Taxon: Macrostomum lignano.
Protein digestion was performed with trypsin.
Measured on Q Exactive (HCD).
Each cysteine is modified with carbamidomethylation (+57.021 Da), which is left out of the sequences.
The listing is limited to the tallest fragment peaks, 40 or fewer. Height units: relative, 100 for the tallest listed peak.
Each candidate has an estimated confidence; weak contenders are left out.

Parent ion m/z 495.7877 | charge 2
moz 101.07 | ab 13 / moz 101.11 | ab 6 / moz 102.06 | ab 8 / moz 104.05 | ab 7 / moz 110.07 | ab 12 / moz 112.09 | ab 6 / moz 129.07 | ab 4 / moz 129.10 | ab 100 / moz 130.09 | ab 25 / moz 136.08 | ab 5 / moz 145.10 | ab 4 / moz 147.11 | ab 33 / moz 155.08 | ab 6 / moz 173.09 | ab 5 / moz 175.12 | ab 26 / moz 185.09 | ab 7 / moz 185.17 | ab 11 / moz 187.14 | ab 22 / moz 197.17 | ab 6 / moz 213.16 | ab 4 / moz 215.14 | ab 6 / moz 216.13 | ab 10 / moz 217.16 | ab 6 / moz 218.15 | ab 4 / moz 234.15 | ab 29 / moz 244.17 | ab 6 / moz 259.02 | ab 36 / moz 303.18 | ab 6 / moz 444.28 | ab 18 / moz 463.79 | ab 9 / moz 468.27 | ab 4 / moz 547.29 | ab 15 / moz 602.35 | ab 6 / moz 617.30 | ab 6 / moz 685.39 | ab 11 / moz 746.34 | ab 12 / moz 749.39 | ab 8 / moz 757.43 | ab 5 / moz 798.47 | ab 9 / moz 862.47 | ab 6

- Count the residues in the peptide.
  The peptide is 9 residues long.

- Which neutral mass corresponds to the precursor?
  By the relation M = (m/z − 1.00728) × 2, M is 989.561 Da.

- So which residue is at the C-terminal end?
  Lysine, i.e. K.

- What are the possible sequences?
  KLM(ox)SAPLSK
Estimated probability: 0.99
Close rivals: none

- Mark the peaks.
  101.11 a1, 104.05 imm. M, 129.10 y1-H2O, 130.09 y1-NH3, 147.11 y1, 216.13 y2-H2O, 234.15 y2, 444.28 y4, 463.79 prec-CH4SO^2, 547.29 b5, 602.35 y6, 685.39 y7-CH4SO, 749.39 y7, 757.43 b7, 798.47 y8-CH4SO, 862.47 y8

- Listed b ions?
  b5 and b7.

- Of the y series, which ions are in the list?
  y1, y2, y4, y6, y7 and y8.

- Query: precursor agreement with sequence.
  The expected m/z is 495.7863, making the error +2.9 ppm.